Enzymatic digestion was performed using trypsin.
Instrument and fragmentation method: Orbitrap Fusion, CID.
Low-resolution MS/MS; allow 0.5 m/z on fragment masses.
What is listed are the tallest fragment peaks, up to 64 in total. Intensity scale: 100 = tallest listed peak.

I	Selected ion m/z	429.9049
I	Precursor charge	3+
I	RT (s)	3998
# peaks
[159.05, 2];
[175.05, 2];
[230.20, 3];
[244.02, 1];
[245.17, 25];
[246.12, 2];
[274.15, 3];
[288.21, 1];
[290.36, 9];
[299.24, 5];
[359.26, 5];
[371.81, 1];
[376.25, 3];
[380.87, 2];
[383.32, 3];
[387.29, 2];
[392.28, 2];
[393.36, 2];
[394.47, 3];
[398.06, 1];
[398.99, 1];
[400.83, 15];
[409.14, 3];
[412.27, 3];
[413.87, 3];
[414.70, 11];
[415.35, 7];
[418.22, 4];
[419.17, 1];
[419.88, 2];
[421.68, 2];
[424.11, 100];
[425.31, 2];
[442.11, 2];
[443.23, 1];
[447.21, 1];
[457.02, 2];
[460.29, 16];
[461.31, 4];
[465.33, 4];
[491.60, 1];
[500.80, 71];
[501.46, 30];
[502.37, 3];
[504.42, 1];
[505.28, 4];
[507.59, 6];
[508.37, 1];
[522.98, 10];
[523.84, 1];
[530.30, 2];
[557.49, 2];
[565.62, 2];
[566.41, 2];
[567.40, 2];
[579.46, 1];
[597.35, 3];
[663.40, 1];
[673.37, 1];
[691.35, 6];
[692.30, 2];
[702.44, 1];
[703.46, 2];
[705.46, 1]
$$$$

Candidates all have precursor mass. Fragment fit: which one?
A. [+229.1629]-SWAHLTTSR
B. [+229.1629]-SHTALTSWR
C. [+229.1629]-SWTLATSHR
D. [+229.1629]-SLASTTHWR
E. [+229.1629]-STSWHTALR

Option E: [+229.1629]-STSWHTALR. How many b and y ions match? 4 for A, 3 for B, 4 for C, 4 for D and 15 for E.

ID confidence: confident
Peaks accounted for: 359.26 = y3, 460.29 = y4, 597.35 = y5, 299.24 = y5^2+, 392.28 = y6^2+, 418.22 = b2, 505.28 = b3, 691.35 = b4, 414.70 = b5^2+, 465.33 = b6^2+, 500.80 = b7^2+, 290.36 = y5-H2O^2+, 424.11 = p-H2O^3+, 419.17 = b2 M+1, 461.31 = y4 M+1, 692.30 = b4 M+1